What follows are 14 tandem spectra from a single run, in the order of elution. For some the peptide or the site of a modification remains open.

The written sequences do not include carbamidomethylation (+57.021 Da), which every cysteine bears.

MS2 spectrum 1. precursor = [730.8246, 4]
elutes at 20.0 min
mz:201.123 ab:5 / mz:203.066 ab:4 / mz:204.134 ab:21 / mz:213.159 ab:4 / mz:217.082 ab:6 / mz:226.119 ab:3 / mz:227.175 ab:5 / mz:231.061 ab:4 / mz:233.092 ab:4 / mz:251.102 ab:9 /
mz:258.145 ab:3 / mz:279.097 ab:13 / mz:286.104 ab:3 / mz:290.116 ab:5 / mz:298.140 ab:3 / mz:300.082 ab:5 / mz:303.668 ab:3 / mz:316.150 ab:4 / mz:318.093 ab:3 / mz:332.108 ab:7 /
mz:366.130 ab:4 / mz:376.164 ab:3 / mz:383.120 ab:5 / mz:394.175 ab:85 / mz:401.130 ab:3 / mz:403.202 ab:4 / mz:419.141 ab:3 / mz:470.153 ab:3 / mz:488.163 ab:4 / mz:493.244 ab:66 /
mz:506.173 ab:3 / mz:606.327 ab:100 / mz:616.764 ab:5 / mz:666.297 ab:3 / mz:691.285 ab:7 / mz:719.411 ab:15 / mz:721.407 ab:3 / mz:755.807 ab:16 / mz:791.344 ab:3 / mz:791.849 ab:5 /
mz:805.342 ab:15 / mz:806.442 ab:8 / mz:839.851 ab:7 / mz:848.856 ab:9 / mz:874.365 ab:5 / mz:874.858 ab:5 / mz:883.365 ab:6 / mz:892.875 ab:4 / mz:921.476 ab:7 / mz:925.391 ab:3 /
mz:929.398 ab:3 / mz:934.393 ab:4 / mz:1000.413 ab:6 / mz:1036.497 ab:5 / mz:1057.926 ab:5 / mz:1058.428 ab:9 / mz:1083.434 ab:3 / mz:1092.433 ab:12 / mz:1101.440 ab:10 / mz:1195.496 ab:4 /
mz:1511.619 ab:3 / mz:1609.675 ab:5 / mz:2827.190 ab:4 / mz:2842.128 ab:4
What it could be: unknown

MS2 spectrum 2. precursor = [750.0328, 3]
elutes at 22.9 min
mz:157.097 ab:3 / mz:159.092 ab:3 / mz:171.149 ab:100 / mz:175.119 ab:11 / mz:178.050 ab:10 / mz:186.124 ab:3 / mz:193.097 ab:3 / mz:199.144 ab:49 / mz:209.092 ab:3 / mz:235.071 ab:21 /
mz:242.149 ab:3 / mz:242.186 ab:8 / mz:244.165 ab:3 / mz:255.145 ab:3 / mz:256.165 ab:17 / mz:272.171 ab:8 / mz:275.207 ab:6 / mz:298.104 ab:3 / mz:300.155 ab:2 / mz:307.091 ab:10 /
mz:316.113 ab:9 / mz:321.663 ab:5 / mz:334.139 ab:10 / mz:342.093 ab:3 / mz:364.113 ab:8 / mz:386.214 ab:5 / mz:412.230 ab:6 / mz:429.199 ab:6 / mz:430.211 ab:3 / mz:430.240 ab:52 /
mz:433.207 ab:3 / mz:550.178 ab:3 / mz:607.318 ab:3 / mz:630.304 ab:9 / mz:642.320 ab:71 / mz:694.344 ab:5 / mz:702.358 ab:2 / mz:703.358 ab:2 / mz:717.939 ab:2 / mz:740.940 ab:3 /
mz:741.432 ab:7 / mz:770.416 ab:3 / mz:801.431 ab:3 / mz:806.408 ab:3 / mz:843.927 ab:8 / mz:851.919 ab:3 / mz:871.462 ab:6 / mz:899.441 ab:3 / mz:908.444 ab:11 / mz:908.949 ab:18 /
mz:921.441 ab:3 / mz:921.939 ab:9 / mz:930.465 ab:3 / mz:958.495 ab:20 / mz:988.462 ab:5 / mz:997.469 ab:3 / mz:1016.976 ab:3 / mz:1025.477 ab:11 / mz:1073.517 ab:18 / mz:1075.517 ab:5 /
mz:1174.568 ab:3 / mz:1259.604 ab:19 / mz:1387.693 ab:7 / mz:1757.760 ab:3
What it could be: unknown

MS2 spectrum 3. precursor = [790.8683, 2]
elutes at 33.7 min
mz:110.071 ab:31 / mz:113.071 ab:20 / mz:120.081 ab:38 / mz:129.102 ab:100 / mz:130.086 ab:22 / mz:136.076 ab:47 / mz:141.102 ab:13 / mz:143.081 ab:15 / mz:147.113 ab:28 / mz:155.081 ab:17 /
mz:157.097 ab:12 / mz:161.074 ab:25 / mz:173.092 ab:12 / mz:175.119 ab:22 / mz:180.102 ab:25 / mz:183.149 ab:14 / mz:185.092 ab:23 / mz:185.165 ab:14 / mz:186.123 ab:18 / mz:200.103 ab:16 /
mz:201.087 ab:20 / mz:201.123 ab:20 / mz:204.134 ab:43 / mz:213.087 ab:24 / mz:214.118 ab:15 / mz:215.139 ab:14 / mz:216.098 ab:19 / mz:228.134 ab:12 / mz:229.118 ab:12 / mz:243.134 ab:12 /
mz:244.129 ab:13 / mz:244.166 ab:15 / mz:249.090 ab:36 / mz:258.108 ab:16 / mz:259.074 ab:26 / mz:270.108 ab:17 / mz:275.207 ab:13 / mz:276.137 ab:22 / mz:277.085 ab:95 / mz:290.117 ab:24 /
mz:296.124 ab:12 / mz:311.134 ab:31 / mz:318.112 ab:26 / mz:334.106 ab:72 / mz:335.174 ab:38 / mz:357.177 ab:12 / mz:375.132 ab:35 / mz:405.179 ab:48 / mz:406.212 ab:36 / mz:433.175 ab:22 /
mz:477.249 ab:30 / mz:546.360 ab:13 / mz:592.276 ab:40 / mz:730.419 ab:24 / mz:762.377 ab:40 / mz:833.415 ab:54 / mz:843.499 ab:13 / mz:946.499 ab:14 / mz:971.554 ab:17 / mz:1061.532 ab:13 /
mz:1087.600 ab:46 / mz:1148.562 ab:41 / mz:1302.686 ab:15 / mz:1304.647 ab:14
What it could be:
  EM[+15.9949]DKLNELWDSGK (strong, 85%)
Share of listed intensity explained: 27%
Source protein: Glucose-1-phosphate cytidylyltransferase (rfbF, A0A1Q6SFB3)
Order taken from the database: E1-M2, D3-K4, L5-L8, W9-S11
Fragment ions:
129.102 y1-H2O
130.086 y1-NH3
147.113 y1
186.123 y2-H2O
204.134 y2
213.087 b2-CH4SO
249.090 a2
259.074 b2-H2O
277.085 b2
592.276 y5
1061.532 y9
1304.647 y11
Apparently also in the isolation window: M[+15.9949]KLIEVIAGVNTPDETVSAIKK [z=3] - y2 275.207, b2 276.137, y5 546.360, b6 730.419, b7 843.499, b9 971.554, y10 1087.600, y12 1302.686

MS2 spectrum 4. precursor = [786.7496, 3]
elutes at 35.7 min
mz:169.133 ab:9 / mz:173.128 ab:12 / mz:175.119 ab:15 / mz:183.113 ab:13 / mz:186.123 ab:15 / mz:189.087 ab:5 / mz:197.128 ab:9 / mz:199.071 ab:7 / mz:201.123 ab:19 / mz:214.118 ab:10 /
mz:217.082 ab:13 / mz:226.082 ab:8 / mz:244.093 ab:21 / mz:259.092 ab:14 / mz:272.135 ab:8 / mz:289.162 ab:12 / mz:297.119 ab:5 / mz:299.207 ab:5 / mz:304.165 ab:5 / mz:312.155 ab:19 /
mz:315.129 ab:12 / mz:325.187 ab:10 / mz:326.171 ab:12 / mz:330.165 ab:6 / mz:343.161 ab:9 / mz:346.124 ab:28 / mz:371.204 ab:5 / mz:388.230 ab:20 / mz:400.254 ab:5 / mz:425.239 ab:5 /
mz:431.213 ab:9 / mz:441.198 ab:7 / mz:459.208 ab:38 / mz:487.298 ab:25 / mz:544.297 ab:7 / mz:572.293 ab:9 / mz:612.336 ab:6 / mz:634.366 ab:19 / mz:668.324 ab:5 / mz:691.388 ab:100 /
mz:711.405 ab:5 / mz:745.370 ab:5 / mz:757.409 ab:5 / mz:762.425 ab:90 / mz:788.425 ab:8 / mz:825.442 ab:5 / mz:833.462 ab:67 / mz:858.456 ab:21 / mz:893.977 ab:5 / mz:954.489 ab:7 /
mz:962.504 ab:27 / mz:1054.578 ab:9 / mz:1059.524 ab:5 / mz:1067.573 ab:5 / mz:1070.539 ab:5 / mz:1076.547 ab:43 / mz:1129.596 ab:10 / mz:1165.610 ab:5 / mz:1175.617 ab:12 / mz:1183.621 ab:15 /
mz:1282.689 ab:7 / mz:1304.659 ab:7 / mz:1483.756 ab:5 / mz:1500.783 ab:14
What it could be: none found

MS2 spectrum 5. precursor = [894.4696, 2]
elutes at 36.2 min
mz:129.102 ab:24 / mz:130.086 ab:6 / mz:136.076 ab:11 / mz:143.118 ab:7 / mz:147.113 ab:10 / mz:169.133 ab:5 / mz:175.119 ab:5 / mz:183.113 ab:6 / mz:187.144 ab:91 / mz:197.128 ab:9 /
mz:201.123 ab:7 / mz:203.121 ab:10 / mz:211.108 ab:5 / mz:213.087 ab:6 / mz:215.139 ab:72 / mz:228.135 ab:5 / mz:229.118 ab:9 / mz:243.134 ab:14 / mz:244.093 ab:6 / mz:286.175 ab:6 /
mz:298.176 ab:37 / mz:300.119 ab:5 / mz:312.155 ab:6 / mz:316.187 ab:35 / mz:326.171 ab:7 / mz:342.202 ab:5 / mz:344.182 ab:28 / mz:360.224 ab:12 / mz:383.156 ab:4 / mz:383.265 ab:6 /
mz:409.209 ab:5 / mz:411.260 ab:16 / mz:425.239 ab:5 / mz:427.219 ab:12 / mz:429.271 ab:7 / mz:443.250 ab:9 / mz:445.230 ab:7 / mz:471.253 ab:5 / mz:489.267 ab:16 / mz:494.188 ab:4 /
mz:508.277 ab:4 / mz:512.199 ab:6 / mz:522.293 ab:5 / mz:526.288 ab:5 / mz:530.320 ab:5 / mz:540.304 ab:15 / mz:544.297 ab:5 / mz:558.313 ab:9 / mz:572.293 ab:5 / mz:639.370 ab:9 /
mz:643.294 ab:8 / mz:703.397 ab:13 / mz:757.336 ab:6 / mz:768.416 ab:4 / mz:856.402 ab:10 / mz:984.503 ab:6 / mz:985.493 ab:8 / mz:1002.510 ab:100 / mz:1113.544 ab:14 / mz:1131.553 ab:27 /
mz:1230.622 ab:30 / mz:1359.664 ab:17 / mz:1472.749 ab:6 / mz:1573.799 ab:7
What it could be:
  ETLDLGELNVSGIDRR via the M+1 peak (very weak, 25%)
  GLSDLFLGAQTLYAYR (very weak, 10%)
Fragment ions, taking the likeliest candidate:
175.119 y1
213.087 b2-H2O
316.187 a3
326.171 b3-H2O
344.182 b3
544.297 a5
572.293 b5
985.493 b9

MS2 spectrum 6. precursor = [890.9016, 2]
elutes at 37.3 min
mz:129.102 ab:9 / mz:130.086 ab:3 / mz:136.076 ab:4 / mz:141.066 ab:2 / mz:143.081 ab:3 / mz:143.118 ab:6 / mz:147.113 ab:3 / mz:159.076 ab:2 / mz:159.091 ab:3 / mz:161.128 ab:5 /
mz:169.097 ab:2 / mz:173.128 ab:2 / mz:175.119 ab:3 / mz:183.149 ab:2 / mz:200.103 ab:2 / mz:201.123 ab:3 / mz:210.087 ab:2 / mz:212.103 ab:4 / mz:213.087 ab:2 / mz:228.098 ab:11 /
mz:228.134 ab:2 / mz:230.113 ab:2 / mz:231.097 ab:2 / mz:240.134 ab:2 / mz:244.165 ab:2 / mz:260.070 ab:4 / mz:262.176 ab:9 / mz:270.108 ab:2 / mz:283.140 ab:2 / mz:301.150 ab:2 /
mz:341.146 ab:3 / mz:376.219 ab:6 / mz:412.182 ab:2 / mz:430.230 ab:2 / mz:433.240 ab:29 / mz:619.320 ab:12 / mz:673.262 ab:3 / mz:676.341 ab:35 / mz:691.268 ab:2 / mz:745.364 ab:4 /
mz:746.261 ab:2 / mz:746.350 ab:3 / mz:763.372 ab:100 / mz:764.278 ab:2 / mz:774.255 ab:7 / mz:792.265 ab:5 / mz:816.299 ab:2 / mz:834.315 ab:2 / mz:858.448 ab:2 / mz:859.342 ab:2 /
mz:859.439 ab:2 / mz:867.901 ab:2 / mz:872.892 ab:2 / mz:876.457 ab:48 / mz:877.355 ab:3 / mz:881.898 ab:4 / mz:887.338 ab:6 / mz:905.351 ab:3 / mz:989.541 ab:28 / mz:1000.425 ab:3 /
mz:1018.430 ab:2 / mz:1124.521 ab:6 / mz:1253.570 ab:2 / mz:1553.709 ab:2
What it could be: unassigned

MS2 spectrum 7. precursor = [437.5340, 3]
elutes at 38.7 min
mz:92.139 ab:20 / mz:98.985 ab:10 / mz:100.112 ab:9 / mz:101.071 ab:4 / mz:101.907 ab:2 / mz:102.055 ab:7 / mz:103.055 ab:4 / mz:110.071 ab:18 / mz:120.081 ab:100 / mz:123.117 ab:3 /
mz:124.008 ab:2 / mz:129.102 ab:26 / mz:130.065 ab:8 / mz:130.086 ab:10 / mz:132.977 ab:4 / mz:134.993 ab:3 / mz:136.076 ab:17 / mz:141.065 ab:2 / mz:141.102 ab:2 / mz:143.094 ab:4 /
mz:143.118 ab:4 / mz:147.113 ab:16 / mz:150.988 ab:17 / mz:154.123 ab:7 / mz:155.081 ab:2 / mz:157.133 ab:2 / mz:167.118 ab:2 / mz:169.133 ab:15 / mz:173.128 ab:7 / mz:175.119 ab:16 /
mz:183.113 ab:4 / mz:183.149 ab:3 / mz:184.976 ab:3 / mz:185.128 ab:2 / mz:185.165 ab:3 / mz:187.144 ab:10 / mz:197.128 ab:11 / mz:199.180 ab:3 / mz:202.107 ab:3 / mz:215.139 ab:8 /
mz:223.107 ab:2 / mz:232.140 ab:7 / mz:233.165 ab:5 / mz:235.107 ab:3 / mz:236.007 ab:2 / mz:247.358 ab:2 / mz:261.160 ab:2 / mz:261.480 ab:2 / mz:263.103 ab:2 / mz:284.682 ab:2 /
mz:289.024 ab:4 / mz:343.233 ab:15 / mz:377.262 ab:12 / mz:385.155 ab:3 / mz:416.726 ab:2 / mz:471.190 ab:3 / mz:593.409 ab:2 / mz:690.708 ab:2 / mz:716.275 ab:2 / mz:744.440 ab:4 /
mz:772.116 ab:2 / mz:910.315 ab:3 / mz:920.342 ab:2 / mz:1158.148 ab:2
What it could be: no reliable match

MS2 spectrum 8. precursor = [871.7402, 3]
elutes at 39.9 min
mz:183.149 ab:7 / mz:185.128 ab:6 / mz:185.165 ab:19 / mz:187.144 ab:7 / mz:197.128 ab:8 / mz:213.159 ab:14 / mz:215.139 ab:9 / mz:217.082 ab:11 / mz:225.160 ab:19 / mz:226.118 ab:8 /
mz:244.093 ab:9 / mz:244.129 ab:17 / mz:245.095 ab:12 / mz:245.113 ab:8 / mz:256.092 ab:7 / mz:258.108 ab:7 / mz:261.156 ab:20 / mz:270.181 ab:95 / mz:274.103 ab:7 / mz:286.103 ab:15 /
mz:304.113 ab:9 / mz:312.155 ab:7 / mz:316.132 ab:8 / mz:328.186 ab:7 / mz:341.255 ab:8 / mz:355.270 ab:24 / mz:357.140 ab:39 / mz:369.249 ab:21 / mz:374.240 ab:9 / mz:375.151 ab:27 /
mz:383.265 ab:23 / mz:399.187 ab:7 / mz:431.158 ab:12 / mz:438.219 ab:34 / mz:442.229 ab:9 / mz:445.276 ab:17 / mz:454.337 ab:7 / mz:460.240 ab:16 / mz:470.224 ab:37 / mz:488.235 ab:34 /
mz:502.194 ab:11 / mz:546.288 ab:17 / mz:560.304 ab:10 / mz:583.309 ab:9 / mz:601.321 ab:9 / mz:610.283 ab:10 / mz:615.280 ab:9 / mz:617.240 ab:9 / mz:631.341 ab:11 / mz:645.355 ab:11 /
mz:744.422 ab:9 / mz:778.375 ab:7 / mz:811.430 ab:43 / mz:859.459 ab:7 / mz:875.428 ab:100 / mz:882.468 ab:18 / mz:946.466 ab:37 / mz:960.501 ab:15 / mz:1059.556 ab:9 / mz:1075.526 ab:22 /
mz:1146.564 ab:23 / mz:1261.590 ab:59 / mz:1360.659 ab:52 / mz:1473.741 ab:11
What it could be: no confident match
Several fragments fit a peptide of similar m/z: ASDTIISAASCTTNCLAPM[+15.9949]ADALNK [z=3] - y2 261.156, b3 274.103, y3 374.240, b4 375.151, y4 445.276, b5 488.235, y5 560.304, b6 601.321, y6 631.341, y7 778.375, y8 875.428, y9 946.466, y10 1059.556

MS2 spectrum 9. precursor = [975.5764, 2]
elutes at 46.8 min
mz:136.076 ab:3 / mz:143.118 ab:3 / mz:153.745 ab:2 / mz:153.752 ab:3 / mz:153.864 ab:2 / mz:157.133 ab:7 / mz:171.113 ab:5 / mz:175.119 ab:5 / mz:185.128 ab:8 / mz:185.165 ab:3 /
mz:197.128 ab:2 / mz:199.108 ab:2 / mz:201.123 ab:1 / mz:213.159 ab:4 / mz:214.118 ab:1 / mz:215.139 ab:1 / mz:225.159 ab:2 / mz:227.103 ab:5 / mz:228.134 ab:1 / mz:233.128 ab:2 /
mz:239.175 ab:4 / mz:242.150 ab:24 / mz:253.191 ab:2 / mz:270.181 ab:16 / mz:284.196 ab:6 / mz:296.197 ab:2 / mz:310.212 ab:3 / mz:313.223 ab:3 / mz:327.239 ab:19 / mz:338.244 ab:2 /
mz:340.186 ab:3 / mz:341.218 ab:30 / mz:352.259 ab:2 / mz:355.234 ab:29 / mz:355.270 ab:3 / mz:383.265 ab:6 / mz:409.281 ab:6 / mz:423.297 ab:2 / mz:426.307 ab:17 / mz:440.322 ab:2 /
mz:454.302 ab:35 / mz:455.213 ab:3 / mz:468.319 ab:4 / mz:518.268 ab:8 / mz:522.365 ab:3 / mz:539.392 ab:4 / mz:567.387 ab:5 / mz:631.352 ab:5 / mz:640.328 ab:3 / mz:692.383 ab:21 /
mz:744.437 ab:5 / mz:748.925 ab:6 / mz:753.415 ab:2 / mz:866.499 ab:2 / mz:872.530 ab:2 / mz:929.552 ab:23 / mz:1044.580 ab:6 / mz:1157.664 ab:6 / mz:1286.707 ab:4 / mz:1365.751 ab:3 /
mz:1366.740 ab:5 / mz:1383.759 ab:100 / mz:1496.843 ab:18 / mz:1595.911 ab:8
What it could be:
  AIGLVIPELNGKLIGSAQR via the M+1 peak (strong, 90%)
Share of listed intensity explained: 45%
Order taken from the database: A1-I2, P7-N10, G15-Q18
Fragment ions:
157.133 a2
175.119 y1
185.128 b2
242.150 b3
270.181 int GLV
284.196 int IGL
310.212 int VIP
327.239 a4
340.186 int IPE
355.234 b4
355.270 int KLI
383.265 int IGLV
423.297 int LVIP
426.307 a5
454.302 b5
518.268 y5
539.392 a6
567.387 b6
631.352 y6
744.437 y7
872.530 y8
929.552 y9
1365.751 y13-NH3

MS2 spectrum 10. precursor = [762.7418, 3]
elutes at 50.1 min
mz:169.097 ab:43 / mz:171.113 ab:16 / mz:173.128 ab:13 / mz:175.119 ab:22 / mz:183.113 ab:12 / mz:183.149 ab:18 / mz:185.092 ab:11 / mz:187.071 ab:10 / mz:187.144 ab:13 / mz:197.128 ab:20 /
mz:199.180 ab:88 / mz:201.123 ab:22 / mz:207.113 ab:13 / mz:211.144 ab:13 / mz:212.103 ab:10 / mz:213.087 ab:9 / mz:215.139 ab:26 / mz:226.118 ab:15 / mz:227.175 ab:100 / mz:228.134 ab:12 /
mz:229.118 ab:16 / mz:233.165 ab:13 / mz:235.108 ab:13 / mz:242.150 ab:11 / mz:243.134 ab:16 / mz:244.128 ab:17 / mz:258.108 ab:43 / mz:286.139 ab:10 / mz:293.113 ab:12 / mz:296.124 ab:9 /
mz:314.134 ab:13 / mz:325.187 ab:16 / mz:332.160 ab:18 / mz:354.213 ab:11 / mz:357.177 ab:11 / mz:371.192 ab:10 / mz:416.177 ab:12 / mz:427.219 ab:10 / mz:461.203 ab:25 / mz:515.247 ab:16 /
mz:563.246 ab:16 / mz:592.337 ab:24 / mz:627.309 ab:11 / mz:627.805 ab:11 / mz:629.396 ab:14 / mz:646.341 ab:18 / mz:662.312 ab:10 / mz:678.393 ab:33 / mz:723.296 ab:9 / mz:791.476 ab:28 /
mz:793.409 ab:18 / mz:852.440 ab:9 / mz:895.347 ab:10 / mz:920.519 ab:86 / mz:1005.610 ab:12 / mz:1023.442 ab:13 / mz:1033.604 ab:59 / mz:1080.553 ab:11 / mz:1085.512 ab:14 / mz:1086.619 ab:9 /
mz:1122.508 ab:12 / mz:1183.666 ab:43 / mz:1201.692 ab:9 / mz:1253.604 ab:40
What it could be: unknown

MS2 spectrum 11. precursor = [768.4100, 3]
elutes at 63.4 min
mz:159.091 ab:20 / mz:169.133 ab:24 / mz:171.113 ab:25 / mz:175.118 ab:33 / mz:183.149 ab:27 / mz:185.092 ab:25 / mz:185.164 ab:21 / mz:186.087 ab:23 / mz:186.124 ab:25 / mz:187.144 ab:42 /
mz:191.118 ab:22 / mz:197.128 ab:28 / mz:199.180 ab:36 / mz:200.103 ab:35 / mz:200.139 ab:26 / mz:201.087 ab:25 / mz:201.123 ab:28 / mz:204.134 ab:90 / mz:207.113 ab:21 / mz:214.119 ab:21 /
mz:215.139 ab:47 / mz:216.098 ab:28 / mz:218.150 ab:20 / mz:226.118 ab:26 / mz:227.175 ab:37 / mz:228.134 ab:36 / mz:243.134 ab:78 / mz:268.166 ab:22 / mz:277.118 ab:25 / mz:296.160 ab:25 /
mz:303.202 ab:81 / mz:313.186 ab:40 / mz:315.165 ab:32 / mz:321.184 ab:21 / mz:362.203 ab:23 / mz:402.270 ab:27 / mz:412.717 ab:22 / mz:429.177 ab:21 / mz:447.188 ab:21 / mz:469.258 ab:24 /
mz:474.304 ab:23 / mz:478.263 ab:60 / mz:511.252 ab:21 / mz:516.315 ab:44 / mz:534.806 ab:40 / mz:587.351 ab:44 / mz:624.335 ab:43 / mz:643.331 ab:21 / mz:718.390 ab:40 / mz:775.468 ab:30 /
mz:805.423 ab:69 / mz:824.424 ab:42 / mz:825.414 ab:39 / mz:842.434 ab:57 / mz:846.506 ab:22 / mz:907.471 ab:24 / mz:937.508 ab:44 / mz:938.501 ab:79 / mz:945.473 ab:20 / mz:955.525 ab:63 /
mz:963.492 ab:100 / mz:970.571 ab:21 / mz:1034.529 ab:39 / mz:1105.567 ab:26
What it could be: none found

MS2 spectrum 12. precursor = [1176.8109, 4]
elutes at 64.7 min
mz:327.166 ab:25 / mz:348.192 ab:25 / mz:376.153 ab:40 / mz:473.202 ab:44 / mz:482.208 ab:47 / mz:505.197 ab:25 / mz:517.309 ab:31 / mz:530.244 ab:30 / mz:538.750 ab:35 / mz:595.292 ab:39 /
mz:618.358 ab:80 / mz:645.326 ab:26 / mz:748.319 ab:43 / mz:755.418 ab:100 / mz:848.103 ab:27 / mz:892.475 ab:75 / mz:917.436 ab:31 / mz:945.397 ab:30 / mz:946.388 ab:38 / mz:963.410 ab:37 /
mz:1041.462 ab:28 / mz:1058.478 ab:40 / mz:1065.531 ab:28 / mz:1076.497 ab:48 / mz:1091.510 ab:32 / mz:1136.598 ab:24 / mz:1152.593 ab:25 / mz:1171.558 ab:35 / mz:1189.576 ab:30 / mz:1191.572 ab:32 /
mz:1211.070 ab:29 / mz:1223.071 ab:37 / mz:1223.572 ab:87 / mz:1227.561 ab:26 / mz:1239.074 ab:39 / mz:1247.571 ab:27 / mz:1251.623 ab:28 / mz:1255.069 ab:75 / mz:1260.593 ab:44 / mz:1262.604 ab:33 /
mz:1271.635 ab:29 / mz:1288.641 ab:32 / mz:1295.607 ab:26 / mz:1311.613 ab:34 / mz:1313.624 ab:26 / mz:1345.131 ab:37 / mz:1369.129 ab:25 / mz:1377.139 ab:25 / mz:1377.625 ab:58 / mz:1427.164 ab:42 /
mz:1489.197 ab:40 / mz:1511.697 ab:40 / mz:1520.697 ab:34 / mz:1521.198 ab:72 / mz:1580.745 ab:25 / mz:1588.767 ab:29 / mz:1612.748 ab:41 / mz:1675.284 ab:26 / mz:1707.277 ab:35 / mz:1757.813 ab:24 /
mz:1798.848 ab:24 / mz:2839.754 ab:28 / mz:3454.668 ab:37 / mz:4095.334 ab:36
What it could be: no confident match

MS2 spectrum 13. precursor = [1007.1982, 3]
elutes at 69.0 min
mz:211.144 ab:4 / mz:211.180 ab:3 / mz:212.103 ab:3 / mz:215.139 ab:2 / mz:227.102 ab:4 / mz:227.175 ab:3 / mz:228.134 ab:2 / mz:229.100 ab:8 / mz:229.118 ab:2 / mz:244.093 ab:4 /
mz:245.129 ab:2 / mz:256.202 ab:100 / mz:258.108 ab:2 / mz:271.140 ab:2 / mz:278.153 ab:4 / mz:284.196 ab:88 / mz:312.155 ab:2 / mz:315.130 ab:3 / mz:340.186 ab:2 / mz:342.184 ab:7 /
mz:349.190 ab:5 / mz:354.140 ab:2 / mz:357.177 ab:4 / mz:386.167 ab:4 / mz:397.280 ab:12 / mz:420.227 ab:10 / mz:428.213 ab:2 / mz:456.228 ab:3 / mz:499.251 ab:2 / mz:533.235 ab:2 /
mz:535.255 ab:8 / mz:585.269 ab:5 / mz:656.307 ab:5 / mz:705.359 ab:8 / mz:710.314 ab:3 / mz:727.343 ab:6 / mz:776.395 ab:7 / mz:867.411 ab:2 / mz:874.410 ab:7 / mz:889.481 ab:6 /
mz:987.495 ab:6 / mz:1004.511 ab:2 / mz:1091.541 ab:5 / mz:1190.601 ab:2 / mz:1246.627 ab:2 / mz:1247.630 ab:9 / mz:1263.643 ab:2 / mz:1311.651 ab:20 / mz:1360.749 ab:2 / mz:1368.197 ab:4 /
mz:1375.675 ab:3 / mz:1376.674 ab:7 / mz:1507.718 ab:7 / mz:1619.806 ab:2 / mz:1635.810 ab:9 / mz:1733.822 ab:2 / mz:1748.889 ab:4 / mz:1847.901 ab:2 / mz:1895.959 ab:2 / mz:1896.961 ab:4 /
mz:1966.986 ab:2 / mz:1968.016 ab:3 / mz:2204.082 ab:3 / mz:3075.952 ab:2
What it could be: not identified

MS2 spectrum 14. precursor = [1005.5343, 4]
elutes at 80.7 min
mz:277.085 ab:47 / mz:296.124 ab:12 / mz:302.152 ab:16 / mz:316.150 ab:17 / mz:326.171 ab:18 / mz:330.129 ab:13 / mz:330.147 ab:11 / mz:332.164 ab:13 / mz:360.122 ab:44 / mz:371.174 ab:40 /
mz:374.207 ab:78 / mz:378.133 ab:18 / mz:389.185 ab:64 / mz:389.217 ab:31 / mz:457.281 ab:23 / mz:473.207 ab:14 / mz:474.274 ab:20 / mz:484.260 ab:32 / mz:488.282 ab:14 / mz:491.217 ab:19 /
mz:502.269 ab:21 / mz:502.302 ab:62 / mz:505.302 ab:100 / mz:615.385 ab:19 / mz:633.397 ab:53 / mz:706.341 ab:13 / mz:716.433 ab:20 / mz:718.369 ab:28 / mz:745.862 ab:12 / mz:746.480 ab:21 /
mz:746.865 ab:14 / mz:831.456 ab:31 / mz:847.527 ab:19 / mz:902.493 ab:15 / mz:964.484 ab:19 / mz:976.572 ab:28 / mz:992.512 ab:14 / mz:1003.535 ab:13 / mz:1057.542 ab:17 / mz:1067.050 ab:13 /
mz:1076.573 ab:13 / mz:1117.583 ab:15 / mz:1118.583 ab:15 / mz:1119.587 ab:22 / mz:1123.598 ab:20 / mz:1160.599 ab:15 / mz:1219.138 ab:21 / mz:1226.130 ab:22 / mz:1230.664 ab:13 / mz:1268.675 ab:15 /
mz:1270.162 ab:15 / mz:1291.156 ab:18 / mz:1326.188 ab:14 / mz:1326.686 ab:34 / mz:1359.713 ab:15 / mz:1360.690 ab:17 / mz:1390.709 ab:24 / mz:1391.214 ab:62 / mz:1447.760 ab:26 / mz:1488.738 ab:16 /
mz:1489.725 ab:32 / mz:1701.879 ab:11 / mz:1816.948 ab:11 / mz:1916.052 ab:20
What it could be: unassigned
Several fragments fit a peptide of similar m/z: SIMGIFSLDLSKPIDLAIHAEANVDEIM[+15.9949]ETLKPYLI [z=4] - b3 332.164, b4 389.185, b5 502.269, y4 505.302, y5 633.397, y6 746.480, y7 847.527, b9 964.484, y8 976.572

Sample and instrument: Sample from Roseburia intestinalis L1-82. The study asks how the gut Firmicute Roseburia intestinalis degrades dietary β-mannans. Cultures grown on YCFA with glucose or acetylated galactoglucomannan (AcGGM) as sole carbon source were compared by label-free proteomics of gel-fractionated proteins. Conditions of this sample: strain: L1-82; genome: PRJNA30005; medium: YCFA with 0.5% glucose; time: mid-exponential phase. Proteolysis: trypsin. Spectra were recorded on Q Exactive using HCD fragmentation.